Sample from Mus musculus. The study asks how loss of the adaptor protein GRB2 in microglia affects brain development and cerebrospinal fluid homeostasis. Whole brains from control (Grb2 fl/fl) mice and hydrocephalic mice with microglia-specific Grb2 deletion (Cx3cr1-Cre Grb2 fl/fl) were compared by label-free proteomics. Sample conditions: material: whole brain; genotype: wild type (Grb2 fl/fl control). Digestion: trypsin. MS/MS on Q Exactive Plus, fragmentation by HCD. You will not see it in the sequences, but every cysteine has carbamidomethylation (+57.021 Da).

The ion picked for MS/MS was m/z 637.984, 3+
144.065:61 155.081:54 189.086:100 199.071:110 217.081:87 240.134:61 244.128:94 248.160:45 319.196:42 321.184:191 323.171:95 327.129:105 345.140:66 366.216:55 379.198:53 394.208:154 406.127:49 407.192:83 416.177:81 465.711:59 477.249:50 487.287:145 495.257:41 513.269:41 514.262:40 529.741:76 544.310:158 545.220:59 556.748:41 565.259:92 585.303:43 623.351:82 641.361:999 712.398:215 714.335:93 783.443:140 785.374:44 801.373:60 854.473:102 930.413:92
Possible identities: {"DTQAEKQEQAAAPGPAATK": "confident, 99%"}
Elemental formula: C79H130N24O31; Matched intensity: 87%; Cleavages seen: 14 of 18; From protein: Cell cycle exit and neuronal differentiation protein 1 (Cend1, Q9JKC6)
Identified fragments:
144.065 61 unassigned
155.081 54 int(PG)
189.086 100 a2
199.071 110 b2-H2O
217.081 87 b2
240.134 61 int(AAP)
244.128 94 int(AAT)
248.160 45 y2
319.196 42 y3
321.184 191 y7²⁺
323.171 95 int(APGP)
327.129 105 b3-H2O
345.140 66 b3
366.216 55 unassigned
379.198 53 unassigned
394.208 154 int(PGPAA)
406.127 49 unassigned
407.192 83 unassigned
416.177 81 b4
465.711 59 b8²⁺
477.249 50 unassigned
487.287 145 y5
495.257 41 int(PGPAAT)
513.269 41 unassigned
514.262 40 int(KQEQ)
529.741 76 b9²⁺
544.310 158 y6
545.220 59 b5
556.748 41 b10-NH3²⁺
565.259 92 b10²⁺
585.303 43 unassigned
623.351 82 y7-H2O
641.361 999 y7
712.398 215 y8
714.335 93 unassigned
783.443 140 y9
785.374 44 unassigned
801.373 60 b7
854.473 102 y10
930.413 92 b8